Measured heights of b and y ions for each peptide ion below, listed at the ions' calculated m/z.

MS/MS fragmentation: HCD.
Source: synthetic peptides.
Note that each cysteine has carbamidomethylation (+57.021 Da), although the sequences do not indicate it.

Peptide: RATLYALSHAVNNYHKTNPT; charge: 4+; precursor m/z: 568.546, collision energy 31
    120.0655 80 = y1
    217.1183 999 = y2
    303.1739 40 = b5^2
    329.1932 50 = b3
    331.1612 40 = y3
    338.6925 100 = b6^2
    349.1850 90 = y6^2
    395.2345 30 = b7^2
    430.7167 50 = y7^2
    432.2089 20 = y4
    438.7505 60 = b8^2
    442.2773 300 = b4
    465.8970 160 = y12^3
    487.7382 10 = y8^2
    494.9077 140 = y13^3
    507.2800 220 = b9^2
    532.6024 60 = y14^3
    542.7985 330 = b10^2
    544.7596 40 = y9^2
    556.2814 50 = y15^3
    560.3038 390 = y5
    571.2936 100 = b15^3
    592.3328 200 = b11^2
    594.2938 80 = y10^2
    605.3406 330 = b5
    613.9919 210 = b16^3
    629.8124 220 = y11^2
    647.6745 220 = b17^3
    649.3542 270 = b12^2
    676.3777 699 = b6
    685.6888 679 = b18^3
    697.3628 270 = y6
    698.3419 320 = y12^2
    706.3757 390 = b13^2
    718.0397 20 = b19^3
    741.8578 260 = y13^2
    787.9073 120 = b14^2
    789.4617 180 = b7
    798.3999 60 = y14^2
    833.9185 40 = y15^2
    856.4368 50 = b15^2
    860.4261 30 = y7
    876.4938 200 = b8
    1088.5120 20 = y9
    1258.6174 20 = y11

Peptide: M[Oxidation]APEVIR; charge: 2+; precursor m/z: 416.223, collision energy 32
    175.1190 120 = y1
    219.0798 120 = b2
    288.2030 40 = y2
    307.1870 320 = y5^2
    387.2714 180 = y3
    516.3140 190 = y4
    613.3668 999 = y5
    684.4039 90 = y6

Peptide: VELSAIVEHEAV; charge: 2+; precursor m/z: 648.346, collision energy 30
    118.0863 40 = y1
    189.1234 20 = y2
    229.1183 999 = b2
    318.1660 10 = y3
    342.2024 120 = b3
    429.2344 40 = b4
    455.2249 210 = y4
    500.2715 80 = b5
    554.2877 20 = b10^2
    584.2675 130 = y5
    613.3555 30 = b6
    683.3359 230 = y6
    796.4199 200 = y7
    867.4570 170 = y8
    954.4891 360 = y9
    1067.5731 320 = y10
    1107.5681 20 = b10
    1178.6052 50 = b11
    1196.6157 60 = y11

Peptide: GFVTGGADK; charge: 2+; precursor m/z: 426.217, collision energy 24
    147.1128 20 = y1
    205.0972 500 = b2
    262.1397 50 = y2
    304.1656 110 = b3
    324.1716 90 = y7^2
    333.1768 10 = y3
    390.1983 40 = y4
    405.2133 50 = b4
    447.2198 350 = y5
    548.2675 999 = y6
    647.3359 749 = y7

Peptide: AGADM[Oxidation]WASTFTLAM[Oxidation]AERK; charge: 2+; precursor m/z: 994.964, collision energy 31
    129.0659 40 = b2
    147.1128 130 = y1
    200.1030 70 = b3
    303.2139 280 = y2
    315.1299 240 = b4
    432.2565 120 = y3
    462.1653 240 = b5
    503.2936 210 = y4
    635.8267 40 = y11^2
    648.2446 220 = b6
    650.3290 190 = y5
    671.3452 40 = y12^2
    719.2817 220 = b7
    721.3661 340 = y6
    764.3848 110 = y13^2
    806.3138 50 = b8
    834.4502 200 = y7
    837.9025 140 = y14^2
    895.4160 80 = y15^2
    935.4979 420 = y8
    959.4453 80 = y17^2
    1082.5663 390 = y9
    1183.6140 440 = y10
    1270.6460 999 = y11
    1341.6831 819 = y12
    1527.7625 290 = y13

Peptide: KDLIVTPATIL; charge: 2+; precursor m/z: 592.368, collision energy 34
    132.1019 539 = y1
    244.1292 250 = b2
    245.1860 849 = y2
    335.7103 30 = b6^2
    346.2336 60 = y3
    357.2133 190 = b3
    384.2367 100 = b7^2
    419.7553 70 = b8^2
    470.2973 390 = b4
    514.3235 260 = y5
    569.3657 589 = b5
    615.3712 140 = y6
    670.4134 999 = b6
    767.4662 20 = b7
    838.5033 380 = b8
    939.5510 789 = b9
    1052.6350 110 = b10

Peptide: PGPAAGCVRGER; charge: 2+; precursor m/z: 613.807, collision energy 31
    155.0815 150 = b2
    175.1190 999 = y1
    252.1343 70 = b3
    304.1616 180 = y2
    323.1714 190 = b4
    361.1830 200 = y3
    394.2085 250 = b5
    452.7245 40 = y8^2
    526.7507 30 = b11^2
    536.7695 829 = y10^2
    565.2802 719 = y11^2
    616.3525 40 = y5
    833.4047 160 = y7
    866.4301 120 = b9
    904.4418 100 = y8
    923.4516 40 = b10
    1052.4941 529 = b11

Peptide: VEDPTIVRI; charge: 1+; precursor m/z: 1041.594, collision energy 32
    655.3297 20 = b6
    698.4559 999 = y6
    754.3981 10 = b7
    813.4828 50 = y7
    910.4993 20 = b8